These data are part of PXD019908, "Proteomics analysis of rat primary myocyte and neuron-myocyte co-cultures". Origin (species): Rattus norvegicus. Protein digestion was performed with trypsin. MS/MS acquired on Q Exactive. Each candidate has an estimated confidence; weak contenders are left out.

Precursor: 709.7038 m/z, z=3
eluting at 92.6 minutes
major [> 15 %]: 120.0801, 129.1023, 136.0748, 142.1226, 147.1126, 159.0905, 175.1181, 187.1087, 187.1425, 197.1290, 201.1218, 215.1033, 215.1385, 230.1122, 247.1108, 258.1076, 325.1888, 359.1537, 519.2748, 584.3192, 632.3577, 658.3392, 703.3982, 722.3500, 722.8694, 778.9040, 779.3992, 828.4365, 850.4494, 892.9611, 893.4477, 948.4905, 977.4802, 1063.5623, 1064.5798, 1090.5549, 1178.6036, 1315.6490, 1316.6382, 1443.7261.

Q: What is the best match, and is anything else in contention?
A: ITQEVLGAHDGGVFALC(+57.02)ALR (99%)

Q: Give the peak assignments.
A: 120.0801 [imm(F)], 175.1181 [y1], 187.1425 [a2], 197.1290 [b2-18], 215.1385 [b2], 230.1122 [internal TQ], 258.1076 [internal QE], 325.1888 [b3-18], 359.1537 [internal TQE], 519.2748 [y4], 632.3577 [y5], 658.3392 [y12^2], 703.3982 [y6], 722.3500 [y14^2], 778.9040 [y15^2], 779.3992 [y15^2 iso1], 828.4365 [y16^2], 850.4494 [y7], 892.9611 [y17^2], 948.4905 [y18-17^2], 1063.5623 [y10], 1178.6036 [y11], 1315.6490 [y12], 1443.7261 [y14]

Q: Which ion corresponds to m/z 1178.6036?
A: m/z 1178.6036 is assigned as y11, that is, the last 11 residues (DGGVFALCALR), charge 1+.

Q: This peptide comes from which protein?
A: Echinoderm microtubule-associated protein-like 2 (Eml2, Q6P6T4), residues 285 to 304.